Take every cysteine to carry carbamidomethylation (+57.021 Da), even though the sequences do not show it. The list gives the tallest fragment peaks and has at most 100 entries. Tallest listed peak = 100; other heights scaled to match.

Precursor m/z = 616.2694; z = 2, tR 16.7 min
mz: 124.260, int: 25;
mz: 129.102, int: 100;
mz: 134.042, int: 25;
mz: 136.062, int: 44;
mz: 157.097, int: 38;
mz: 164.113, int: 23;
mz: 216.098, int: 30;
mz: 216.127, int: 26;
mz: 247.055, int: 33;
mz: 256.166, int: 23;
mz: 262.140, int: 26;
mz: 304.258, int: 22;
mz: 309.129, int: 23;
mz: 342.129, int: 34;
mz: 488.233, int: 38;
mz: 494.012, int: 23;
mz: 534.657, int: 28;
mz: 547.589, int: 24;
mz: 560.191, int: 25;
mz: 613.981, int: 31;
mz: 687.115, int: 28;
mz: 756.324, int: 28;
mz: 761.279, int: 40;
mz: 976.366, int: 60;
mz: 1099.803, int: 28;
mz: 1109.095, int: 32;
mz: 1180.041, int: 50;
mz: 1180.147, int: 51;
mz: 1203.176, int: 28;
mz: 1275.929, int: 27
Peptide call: GVVSQCEHCR
Confidence: high, 90%
Mods: only the fixed ones
Monoisotopic mass: 1230.5234 Da
Precursor mass error: +0.7 ppm
Matched intensity: 26%
Cleavages seen: 3 of 9
Taxon: Homo sapiens
Neutral mass: 1230.524 Da
Order taken from the database: G1-V2, S4-Q5, C6-R10
Annotation: 129.10 a2; 976.37 y7; 761.28 y5; 157.10 b2; 256.17 b3

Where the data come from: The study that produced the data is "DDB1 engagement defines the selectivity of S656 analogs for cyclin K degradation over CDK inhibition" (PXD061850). The sample is from Homo sapiens. Sample details: strain: OCI-AML5; material: cells. Peptides were produced with trypsin as the protease. Data were collected with HCD fragmentation on Q Exactive HF.